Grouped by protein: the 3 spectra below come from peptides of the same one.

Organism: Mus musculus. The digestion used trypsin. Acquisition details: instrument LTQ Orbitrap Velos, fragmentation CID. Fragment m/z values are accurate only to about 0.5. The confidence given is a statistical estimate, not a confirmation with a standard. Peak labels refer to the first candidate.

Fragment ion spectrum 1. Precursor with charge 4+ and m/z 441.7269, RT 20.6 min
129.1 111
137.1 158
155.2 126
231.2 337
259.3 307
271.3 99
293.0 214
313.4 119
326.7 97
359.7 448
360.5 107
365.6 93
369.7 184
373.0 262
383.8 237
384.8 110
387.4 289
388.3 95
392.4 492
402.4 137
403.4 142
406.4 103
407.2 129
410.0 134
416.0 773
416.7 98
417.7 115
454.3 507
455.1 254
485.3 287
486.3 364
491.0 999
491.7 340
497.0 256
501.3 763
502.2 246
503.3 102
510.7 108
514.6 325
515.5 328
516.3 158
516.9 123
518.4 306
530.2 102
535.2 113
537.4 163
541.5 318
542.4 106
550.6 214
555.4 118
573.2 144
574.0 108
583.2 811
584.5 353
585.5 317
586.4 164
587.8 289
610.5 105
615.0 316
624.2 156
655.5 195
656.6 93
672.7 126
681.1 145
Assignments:
- 155.2: y1 +K(+8.01)
- 518.4: y4 +NIK(+8.01)
- 491.0: y8++
- 587.8: y10++ +GH
- 416.0: y11+++ +A
- 573.2: b5-NH3
- 392.4: y10+++ or b7++
- 681.1: y12++ or b12++
Ranking:
- QFQDAGHFDAENIK(+8.01)K(+8.01) - confident, 99%

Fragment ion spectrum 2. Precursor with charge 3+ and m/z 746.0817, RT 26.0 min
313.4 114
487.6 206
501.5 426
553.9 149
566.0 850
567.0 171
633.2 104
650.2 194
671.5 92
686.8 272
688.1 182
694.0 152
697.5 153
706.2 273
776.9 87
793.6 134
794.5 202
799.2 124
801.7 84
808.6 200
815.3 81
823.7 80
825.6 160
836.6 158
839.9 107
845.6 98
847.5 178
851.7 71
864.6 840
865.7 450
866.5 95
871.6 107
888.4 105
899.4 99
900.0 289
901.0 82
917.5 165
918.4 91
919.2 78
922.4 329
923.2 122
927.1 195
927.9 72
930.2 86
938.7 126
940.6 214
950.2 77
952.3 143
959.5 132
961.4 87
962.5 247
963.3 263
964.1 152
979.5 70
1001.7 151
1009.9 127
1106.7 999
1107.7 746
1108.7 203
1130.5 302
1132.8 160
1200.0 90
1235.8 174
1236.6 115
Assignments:
- 313.4: y3 +TGK(+8.01)
- 697.5: y7
- 825.6: y8 +Q
- 938.7: y9 +I
- 1106.7: y11 +PA
- 553.9: y11++
- 1235.8: y12 +E
- 686.8: y13++ +H
- 793.6: b7
- 864.6: b8 +A
- 1001.7: b9 +H
- 501.5: b9++
- 1130.5: b10 +E
- 566.0: b10++
- 650.2: b12++ +PA
- 799.2: b15++ +IQG
- 962.5: b18++ +VLD
- 808.6: y8-NH3
- 847.5: b8-NH3
- 865.7: b8 isotope
- 1107.7: y11 isotope
- 1236.6: y12 isotope
Ranking:
- R(+10.01)LEAELAAHEPAIQGVLDTGK(+8.01) - confident, 99%

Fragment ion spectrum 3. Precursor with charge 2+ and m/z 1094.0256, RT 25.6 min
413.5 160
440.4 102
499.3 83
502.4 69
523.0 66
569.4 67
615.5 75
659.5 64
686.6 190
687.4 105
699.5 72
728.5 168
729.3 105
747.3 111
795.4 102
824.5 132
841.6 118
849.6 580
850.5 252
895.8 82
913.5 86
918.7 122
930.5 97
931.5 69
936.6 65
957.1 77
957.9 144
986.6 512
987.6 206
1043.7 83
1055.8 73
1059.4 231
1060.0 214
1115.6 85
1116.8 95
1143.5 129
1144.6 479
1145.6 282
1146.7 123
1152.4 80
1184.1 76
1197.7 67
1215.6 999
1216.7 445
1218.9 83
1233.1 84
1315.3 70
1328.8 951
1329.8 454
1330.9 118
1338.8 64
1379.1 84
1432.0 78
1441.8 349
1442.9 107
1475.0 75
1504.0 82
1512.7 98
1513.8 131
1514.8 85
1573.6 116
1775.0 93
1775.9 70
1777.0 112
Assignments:
- 413.5: y3 +EVR(+10.01)
- 615.5: y5 +SD
- 686.6: y6 +A
- 849.6: y7 +Y
- 986.6: y8 +H
- 1144.6: y10 +AS
- 1215.6: y11 +A
- 1328.8: y12 +L
- 1441.8: y13 +L
- 1512.7: y14 +A
- 957.9: y18++
- 1043.7: b11
- 1338.8: b14 +ASH
- 1775.0: b18
- 1197.7: y11-H2O
- 728.5: b8-H2O
- 841.6: b9-H2O
- 687.4: y6 isotope
- 850.5: y7 isotope
- 987.6: y8 isotope
- 1145.6: y10 isotope
- 1216.7: y11 isotope
- 1329.8: y12 isotope
- 1442.9: y13 isotope
- 1775.9: b18 isotope
Ranking:
- SADESGQALLAASHYASDEVR(+10.01) - confident, 99%

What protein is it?
Spectrin alpha chain, non-erythrocytic 1 (Sptan1, P16546).